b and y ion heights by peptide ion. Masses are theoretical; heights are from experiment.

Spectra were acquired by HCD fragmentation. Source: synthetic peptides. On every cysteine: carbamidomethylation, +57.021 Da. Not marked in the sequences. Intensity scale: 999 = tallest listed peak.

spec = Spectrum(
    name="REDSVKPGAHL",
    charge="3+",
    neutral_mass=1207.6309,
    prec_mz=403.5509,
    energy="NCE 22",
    msms=[(132.10, 86, "y1"), (247.64, 314, "y5^2+"), (269.16, 71, "y2"), (311.69, 86, "y6^2+"), (397.22, 71, "y4"), (401.18, 214, "b3"), (404.74, 214, "y8^2+"), (406.72, 43, "b7^2+"), (462.25, 14, "y9^2+"), (470.75, 214, "b9^2+"), (488.21, 157, "b4"), (494.27, 999, "y5"), (539.28, 457, "b10^2+"), (587.28, 913, "b5"), (622.37, 86, "y6"), (715.37, 200, "b6")]
)

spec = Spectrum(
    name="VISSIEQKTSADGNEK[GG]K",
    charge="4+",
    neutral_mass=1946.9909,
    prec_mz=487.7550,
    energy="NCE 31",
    msms=[(147.11, 200, "y1"), (213.16, 769, "b2"), (300.19, 70, "b3"), (316.67, 110, "y4^2+"), (345.18, 70, "y5^2+"), (387.22, 20, "b4"), (389.25, 360, "y2"), (402.70, 100, "y6^2+"), (438.21, 40, "y7^2+"), (443.26, 30, "b8^2+"), (481.73, 40, "y8^2+"), (518.29, 190, "y3"), (521.27, 140, "y13^3+"), (532.25, 50, "y9^2+"), (550.28, 30, "y14^3+"), (579.29, 50, "y15^3+"), (596.30, 260, "y10^2+"), (632.34, 300, "y4"), (658.84, 60, "b13^2+"), (660.33, 330, "y11^2+"), (689.36, 490, "y5"), (715.86, 809, "b14^2+"), (724.85, 999, "y12^2+"), (781.39, 589, "y13^2+"), (804.38, 390, "y6"), (824.91, 350, "y14^2+"), (868.43, 300, "y15^2+"), (875.42, 220, "y7"), (962.45, 190, "y8"), (1063.50, 220, "y9"), (1191.60, 60, "y10")]
)

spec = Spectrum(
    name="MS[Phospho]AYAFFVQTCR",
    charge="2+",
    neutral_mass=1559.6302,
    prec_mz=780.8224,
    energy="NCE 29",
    msms=[(175.12, 40, "y1"), (299.05, 60, "b2"), (335.15, 60, "y2"), (370.08, 70, "b3"), (436.20, 170, "y3"), (533.15, 60, "b4"), (564.26, 440, "y4"), (604.18, 20, "b5"), (663.32, 490, "y5"), (810.39, 939, "y6"), (957.46, 999, "y7"), (1028.50, 839, "y8"), (1191.56, 270, "y9"), (1262.60, 80, "y10")]
)